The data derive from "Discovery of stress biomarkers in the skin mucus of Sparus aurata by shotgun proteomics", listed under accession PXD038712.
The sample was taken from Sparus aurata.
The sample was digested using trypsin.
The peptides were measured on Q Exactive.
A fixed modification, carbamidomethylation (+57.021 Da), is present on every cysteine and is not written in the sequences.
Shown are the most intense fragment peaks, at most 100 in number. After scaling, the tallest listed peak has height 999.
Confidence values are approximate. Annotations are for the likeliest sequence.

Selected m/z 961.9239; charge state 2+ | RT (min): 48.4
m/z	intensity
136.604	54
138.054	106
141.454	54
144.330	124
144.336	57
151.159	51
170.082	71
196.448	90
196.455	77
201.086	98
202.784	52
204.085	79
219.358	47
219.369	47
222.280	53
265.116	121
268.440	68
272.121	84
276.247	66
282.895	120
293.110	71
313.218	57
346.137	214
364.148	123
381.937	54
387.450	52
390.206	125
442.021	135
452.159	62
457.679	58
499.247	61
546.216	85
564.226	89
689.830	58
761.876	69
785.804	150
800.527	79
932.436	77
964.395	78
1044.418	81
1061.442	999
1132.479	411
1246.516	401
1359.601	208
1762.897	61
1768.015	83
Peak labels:
- 1061.442: y9
- 1132.479: y10
- 1246.516: y11
- 346.137: b3-H2O
- 1359.601: y12
- 390.206: y3
- 364.148: b3
- 265.116: a2
- 201.086: AE internal
- 564.226: b5
- 546.216: b5-H2O
- 272.121: AAE internal
- 1044.418: y9-NH3
- 964.395: y8
- 293.110: b2
Best match: EYAAELNAPSQDEDSQR (firm, 99%)
Mass error: +2.2 ppm | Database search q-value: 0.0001 | Organism: Sparus aurata | Neutral mass: 1921.833 Da